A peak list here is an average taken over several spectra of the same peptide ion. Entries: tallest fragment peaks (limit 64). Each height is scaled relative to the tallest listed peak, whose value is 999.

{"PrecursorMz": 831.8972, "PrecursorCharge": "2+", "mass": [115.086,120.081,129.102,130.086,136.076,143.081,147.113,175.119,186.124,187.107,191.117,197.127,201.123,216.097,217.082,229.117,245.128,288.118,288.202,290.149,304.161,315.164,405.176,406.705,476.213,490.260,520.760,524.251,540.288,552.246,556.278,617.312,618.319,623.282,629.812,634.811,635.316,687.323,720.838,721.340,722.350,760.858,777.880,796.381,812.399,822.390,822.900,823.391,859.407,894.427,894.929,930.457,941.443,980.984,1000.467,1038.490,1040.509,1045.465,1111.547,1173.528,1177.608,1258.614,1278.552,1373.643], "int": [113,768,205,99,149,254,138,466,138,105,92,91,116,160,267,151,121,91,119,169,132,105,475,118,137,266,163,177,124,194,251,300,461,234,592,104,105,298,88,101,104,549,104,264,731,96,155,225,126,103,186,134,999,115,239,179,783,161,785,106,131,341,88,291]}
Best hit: AAFDFAVEH[+57.0215]QSVER
Estimated probability: 0.99
Elemental formula: C73H107N21O24
Monoisotopic mass: 1661.7798 Da
Bonds covered: 12 of 13
Source protein: ATP synthase subunit delta (atpH, P0ABA4)
Location: 14-27
Taxon: Escherichia coli
Order not shown by the fragments: S11-V12
Fragment matches: 941.44: y7+, 1111.55: y9+, 1040.51: y8+, 120.08: immonium F, 812.40: y6+, 629.81: y10++, 760.86: y12++, 405.18: b4+, 175.12: y1+, 618.32: y5+, 1258.61: y10+, 687.32: y11++, 1373.64: y11+, 490.26: y4+, 796.38: y13++, 143.08: b2+, 556.28: y9++, 623.28: b6+, 552.25: b5+, 524.25: a5+, 290.15: b3+, 520.76: y8++, 1045.47: b9+, 216.10: int QS, 229.12: int VE, 304.16: y2+, 201.12: int VE-CO, 115.09: a2+, 1173.53: b10+, 315.16: int QSV, 187.11: int SV, 722.35: b7+

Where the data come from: In terms of species, the sample is from Escherichia coli. Fragment ions were generated by HCD.